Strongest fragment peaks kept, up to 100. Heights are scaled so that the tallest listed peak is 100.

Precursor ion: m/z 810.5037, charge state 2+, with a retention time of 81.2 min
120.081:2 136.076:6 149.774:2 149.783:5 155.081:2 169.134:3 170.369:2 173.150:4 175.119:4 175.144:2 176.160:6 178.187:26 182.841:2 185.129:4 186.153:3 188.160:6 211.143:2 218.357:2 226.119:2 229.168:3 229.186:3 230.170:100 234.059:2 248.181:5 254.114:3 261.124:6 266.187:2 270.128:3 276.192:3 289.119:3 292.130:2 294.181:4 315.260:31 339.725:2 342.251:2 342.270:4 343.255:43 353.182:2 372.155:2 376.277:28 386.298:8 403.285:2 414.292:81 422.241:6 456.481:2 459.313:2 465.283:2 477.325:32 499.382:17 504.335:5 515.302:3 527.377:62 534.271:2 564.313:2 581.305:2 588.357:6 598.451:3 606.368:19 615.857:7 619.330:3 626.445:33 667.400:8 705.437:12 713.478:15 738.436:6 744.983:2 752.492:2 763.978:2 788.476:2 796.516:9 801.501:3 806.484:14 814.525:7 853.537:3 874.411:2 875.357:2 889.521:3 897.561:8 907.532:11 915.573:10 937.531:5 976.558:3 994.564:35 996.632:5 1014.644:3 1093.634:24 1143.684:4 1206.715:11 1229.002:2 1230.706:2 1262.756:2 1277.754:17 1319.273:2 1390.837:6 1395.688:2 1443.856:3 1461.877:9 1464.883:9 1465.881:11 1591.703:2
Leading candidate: (+229.16)-IAIVSTTVETK(+229.16), very high, 99%
Mods: a TMT 6/10/11-plex tag on the N-terminus and a TMT 6/10/11-plex tag on K11
Theoretical neutral mass: 1618.9911 Da
Precursor mass error: +1.1 ppm
Explained intensity: 72%
Bond coverage: 10 of 10
Source protein: Rab GDP dissociation inhibitor beta (GDI2, P50395)
Residues: 350-360
Organism: Homo sapiens
Precursor neutral mass: 1618.993 Da
Peptide ends: one end was not made by the enzyme
Residues whose order the peaks leave open: none
Fragment ions: 185.129 AI internal, 230.170 cleaved tag, 315.260 a1, 343.255 b1, 376.277 y1, 386.298 a2, 414.292 b2, 459.313 y2-H2O, 477.325 y2, 499.382 a3, 527.377 b3, 588.357 y3-H2O, 598.451 a4, 606.368 y3, 626.445 b4, 705.437 y4, 713.478 b5, 788.476 y5-H2O, 796.516 b6-H2O, 801.501 precursor-H2O^2+, 806.484 y5, 814.525 b6, 889.521 y6-H2O, 897.561 b7-H2O, 907.532 y6, 915.573 b7, 976.558 y7-H2O, 994.564 y7, 996.632 b8-H2O, 1014.644 b8, 1093.634 y8, 1143.684 b9, 1206.715 y9, 1277.754 y10

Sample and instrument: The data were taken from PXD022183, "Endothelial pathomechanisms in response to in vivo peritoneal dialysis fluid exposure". organism=Homo sapiens. The study examines how exposure to conventional glucose-based peritoneal dialysis fluid changes the proteome of peritoneal vascular endothelium. Omental arterioles were micro-dissected from biopsies of children on peritoneal dialysis and of age-matched controls with normal renal function, then compared by TMT multiplexed proteomics; a parallel in vitro endothelial cell model tested dialysis fluid with and without alanyl-glutamine. Protein digestion was performed with trypsin. Measured on Q Exactive (HCD).